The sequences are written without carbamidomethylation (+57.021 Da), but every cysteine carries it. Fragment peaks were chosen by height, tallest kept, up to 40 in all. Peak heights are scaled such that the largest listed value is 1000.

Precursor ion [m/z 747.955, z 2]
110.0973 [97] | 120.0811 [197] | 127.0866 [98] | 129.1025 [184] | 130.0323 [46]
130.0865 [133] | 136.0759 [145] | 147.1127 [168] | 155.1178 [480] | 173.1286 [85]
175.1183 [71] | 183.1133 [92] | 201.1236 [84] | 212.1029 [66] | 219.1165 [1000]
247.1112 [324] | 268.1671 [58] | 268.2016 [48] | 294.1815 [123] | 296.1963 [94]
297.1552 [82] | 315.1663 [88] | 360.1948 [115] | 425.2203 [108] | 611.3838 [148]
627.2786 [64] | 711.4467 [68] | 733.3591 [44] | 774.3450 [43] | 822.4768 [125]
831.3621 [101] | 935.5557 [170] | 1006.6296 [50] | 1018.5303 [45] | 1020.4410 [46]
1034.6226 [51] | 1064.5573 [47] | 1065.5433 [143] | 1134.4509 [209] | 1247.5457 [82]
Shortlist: {"RLDLIPNLVNTVK": "good, 90%"}
Formula: C67H119N19O19
Matched intensity: 19%
Backbone bonds with an ion: 5 of 12
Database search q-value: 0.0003
Protein match: LemA (TPE_2495, S5ZQM4)
Residues: 54-66
Measured neutral mass: 1493.895 Da
Residues whose order the peaks leave open: R1-I5, P6-N7, N10-V12
What each peak is:
147.1127	y1
611.3838	b5
822.4768	b7
935.5557	b8
1034.6226	b9
129.1025	y1-H2O
130.0865	y1-NH3
1006.6296	a9
Further peaks fit a co-eluting peptide: M(ox)VIDSTGFSDMFK/2 at m/z 747.34, with b2 247.1112, y2 294.1815, b3 360.1948, y3 425.2203, y5 627.2786, y6 774.3450, y7 831.3621, y11 1247.5457

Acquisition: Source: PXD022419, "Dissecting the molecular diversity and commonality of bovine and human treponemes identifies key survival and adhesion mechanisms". Sample conditions: organism: Treponema pedis; material: cell pellet. Proteins were subjected to digestion with trypsin. For these measurements the instrument was Q Exactive.